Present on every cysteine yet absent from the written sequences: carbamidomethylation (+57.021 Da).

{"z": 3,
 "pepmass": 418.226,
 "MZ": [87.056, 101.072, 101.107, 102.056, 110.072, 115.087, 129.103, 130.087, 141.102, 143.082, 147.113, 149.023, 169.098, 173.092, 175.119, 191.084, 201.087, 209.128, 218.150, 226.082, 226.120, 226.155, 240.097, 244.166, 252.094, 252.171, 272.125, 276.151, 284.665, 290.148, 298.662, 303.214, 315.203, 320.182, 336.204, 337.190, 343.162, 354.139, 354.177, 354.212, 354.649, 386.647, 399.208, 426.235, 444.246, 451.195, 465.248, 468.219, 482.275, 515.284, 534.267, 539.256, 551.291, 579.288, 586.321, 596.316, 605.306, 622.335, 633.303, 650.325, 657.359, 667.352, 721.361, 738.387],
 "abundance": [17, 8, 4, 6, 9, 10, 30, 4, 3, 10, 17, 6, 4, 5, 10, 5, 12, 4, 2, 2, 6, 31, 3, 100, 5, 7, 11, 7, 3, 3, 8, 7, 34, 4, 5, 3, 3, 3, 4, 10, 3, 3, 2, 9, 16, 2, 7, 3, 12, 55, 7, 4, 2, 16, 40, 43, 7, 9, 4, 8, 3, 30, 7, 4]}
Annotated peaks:
147.113 → y1
244.166 → y2
315.203 → y3
444.246 → y4
515.284 → y5
586.321 → y6
657.359 → y7
226.155 → b2
354.212 → b3
482.275 → b4
596.316 → b5
298.662 → b5(2+)
667.352 → b6
738.387 → b7
129.103 → y1-H2O
130.087 → y1-NH3
426.235 → y4-H2O
209.128 → b2-NH3
336.204 → b3-H2O
337.190 → b3-NH3
169.098 → b3-NH3(2+)
465.248 → b4-NH3
579.288 → b5-NH3
290.148 → b5-NH3(2+)
650.325 → b6-NH3
721.361 → b7-NH3
101.107 → a1
115.087 → int(AA-CO)
143.082 → int(AA)
173.092 → int(AE-CO)
201.087 → int(AE)
226.120 → int(PQ)
272.125 → int(AAE)
343.162 → int(AAAE)
354.177 → int(PQQ)
468.219 → int(PQQN)
539.256 → int(PQQNA)
87.056 → imm. N
101.072 → imm. Q
102.056 → imm. E
Best hit: KPQQNAAAEAPK - confident, 99%
Monoisotopic mass: 1251.6571 Da | Explained intensity: 84% | Cleavages seen: 10 of 11 | Source protein: Small ribosomal subunit protein uS3 (rpsC, A0ABY3Z3K2) | Taxon: Streptomyces rimosus | Residues the ladder does not order: K1-P2

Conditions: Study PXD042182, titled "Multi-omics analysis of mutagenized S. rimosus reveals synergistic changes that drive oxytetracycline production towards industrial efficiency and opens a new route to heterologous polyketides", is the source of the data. The sample analysed here came from Streptomyces rimosus subsp. rimosus. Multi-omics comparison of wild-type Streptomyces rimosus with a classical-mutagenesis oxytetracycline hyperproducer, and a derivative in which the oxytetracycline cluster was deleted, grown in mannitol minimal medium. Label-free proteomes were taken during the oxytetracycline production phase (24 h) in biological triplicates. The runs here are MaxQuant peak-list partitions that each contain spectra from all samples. Conditions of this sample: material: cells. Enzymatic digestion was performed using trypsin. The experiment used Q Exactive HF as its mass spectrometer. Fragment peaks have been charge-reduced to 1+ wherever their charge could be determined.